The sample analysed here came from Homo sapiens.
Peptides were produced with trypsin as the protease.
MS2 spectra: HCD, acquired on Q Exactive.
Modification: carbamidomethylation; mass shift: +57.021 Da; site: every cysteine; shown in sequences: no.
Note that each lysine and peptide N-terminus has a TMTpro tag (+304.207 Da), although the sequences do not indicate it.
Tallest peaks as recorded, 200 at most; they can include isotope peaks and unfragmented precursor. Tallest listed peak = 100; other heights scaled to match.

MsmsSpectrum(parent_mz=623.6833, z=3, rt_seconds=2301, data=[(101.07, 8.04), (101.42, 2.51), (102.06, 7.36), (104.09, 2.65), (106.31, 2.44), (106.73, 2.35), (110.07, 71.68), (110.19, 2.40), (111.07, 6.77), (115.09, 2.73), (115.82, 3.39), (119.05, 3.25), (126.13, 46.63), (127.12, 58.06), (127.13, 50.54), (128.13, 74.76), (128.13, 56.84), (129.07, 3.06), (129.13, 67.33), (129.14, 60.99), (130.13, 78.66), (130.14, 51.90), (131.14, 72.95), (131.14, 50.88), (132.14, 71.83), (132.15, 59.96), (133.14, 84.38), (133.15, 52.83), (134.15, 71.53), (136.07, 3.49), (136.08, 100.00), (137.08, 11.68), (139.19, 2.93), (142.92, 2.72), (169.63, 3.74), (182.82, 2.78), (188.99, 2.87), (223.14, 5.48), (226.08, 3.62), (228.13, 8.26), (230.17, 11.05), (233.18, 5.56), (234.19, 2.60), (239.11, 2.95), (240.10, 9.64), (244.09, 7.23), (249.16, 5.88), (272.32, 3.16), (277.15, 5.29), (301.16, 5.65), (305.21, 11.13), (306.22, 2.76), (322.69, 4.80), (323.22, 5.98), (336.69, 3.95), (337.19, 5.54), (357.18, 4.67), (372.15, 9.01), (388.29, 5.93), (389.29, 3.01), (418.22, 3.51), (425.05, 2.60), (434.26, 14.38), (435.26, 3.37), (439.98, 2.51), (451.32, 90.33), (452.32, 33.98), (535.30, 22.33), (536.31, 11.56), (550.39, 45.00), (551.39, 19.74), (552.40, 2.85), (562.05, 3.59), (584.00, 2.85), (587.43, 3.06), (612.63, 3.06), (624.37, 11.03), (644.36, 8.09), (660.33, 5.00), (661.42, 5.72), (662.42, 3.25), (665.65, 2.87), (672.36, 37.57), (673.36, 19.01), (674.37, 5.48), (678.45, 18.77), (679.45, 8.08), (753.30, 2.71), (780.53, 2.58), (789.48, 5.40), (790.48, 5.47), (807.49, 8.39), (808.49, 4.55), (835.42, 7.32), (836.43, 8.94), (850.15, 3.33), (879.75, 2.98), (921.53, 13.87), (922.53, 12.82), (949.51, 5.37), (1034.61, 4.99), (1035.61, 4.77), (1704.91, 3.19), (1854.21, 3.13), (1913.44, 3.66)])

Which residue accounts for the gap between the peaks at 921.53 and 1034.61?
Peak-to-peak difference 113.08; matches leucine or isoleucine (L/I), residue mass 113.08.

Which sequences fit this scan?
ETHYLNEQVK 0.99

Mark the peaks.
101.07: imm Q
102.06: imm E
110.07: imm H
111.07: imm H M+1
126.13: reporter
127.12: reporter
127.13: reporter
128.13: reporter
128.13: reporter
129.13: reporter
129.14: reporter
130.13: reporter
130.14: reporter
131.14: reporter
131.14: reporter
132.14: reporter
132.15: reporter
133.14: reporter
133.15: reporter
134.15: reporter
136.08: imm Y
137.08: imm Y M+1
226.08: NE-H2O internal
228.13: LN internal
239.11: TH internal
244.09: NE internal
249.16: YL-CO internal
277.15: YL internal
305.21: tag ion
306.22: tag ion M+1
336.69: b(3)^2+
357.18: LNE internal
372.15: NEQ internal
418.22: b(4)^2+
434.26: b(1)
435.26: b(1) M+1
451.32: y(1)
452.32: y(1) M+1
535.30: b(2)
536.31: b(2) M+1
550.39: y(2)
551.39: y(2) M+1
552.40: y(2) M+2
644.36: a(3)
660.33: b(8)^2+
661.42: y(3)-NH3
662.42: y(3)-NH3 M+1
672.36: b(3)
673.36: b(3) M+1
674.37: b(3) M+2
678.45: y(3)
679.45: y(3) M+1
789.48: y(4)-H2O
790.48: y(4)-H2O M+1
807.49: y(4)
808.49: y(4) M+1
835.42: b(4)
921.53: y(5)
922.53: y(5) M+1
1034.61: y(6)
1035.61: y(6) M+1

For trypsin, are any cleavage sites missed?
Zero.

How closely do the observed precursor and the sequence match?
The theoretical value, m/z 623.6836, yields a relative error of -0.4 ppm.